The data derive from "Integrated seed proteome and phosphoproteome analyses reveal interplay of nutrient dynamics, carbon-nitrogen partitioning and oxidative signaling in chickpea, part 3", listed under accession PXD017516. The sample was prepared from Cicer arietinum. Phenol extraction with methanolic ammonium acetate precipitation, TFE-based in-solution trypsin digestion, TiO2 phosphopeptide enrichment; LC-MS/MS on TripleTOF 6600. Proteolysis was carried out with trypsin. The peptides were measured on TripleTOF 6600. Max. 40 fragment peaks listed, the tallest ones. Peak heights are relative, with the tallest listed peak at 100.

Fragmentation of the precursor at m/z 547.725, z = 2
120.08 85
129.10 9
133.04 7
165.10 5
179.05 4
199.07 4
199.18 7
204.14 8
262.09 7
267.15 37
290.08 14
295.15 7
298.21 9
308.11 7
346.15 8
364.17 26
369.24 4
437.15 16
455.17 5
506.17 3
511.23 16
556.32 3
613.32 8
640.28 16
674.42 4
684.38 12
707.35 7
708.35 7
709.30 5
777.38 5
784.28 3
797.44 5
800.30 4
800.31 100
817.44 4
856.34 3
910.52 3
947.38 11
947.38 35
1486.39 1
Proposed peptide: FFC(cam)EFC(cam)GK (secure, 99%)
PTMs: carbamidomethylation on C3 and carbamidomethylation on C6; Theoretical neutral mass: 1093.4361 Da; Matched intensity: 69%; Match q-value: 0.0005; Taxon: Cicer arietinum; Observed mass: 1093.435 Da
Peak assignments: 204.14 -> y2; 364.17 -> y3; 511.23 -> y4; 640.28 -> y5; 800.31 -> y6; 947.38 -> y7; 295.15 -> b2; 455.17 -> b3; 129.10 -> y1-H2O; 267.15 -> a2; 290.08 -> internal C(cam)E; 308.11 -> internal FC(cam); 437.15 -> internal FC(cam)E; 120.08 -> Imm-F; 133.04 -> Imm-C(cam)